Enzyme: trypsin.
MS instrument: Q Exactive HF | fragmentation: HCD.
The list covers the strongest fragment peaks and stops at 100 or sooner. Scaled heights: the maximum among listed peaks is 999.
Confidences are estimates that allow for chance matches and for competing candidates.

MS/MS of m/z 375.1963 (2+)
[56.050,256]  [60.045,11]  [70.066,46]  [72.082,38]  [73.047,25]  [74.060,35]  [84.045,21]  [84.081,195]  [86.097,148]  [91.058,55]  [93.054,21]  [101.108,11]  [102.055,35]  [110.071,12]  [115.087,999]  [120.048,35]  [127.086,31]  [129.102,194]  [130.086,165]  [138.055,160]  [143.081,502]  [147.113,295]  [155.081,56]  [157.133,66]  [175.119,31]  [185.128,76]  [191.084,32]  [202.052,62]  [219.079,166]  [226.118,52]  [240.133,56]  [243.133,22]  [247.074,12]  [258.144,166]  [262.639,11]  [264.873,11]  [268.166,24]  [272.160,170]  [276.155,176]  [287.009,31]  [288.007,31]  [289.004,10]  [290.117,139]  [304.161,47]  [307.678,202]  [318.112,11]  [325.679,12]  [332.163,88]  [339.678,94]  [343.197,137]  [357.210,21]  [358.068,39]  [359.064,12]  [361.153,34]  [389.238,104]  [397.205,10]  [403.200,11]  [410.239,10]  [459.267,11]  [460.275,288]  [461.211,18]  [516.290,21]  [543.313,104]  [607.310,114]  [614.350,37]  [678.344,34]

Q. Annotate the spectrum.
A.
y1 +K 147.113
y2 +E 276.155
y3 +L 389.238
y4 +A 460.275
y5 +M(ox) 607.310
y5(2+) 304.161
y6 +A 678.344
y6(2+) 339.678
b2 +AA 143.081
b3 +M(ox) 290.117
b4 +A 361.153
y1-18 129.102
y1-17 130.086
y2-18 258.144
y5-64 543.313
y5-64(2+) 272.160
y6-64 614.350
y6-64(2+) 307.678
b3-64 226.118
b5-64 410.239
a2 115.087
precursor-64(2+) 343.197
int AL-28 157.133
int AL 185.128
int AM(ox)-28 191.084
int AM(ox) 219.079
int LE 243.133
int M(ox)AL 332.163
int AM(ox)AL 403.200
Imm-E-18 84.045
Imm-K-17 84.081
Imm-L/I 86.097
Imm-K 101.108
Imm-E 102.055

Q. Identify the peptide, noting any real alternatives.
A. AAM(ox)ALEK
Estimated confidence: 99%

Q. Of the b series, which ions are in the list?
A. b2, b3 and b4.

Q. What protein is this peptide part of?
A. Ferritin light chain (FTL, P02792), residues 99 to 105.

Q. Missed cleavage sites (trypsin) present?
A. Zero.